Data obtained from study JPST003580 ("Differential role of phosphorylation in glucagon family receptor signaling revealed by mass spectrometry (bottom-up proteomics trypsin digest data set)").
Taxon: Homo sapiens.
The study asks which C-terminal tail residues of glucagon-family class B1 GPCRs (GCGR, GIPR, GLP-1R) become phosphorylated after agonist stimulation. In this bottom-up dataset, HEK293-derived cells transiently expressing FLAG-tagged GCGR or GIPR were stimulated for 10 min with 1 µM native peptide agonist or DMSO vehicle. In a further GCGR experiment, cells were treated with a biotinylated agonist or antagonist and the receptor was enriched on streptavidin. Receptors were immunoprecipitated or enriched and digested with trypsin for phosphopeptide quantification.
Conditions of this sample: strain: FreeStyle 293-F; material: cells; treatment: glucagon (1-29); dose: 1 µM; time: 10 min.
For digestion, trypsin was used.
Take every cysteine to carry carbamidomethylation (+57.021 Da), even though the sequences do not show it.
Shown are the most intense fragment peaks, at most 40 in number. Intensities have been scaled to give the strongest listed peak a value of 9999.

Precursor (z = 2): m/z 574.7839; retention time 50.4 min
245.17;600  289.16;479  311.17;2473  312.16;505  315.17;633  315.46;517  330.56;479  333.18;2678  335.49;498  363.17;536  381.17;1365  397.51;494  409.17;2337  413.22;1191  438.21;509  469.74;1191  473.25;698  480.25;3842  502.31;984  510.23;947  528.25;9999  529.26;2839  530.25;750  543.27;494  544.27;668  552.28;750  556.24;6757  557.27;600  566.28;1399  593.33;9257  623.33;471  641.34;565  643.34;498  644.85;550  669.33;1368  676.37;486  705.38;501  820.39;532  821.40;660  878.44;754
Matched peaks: -
Matches: no confident match
Observed mass: 1147.553 Da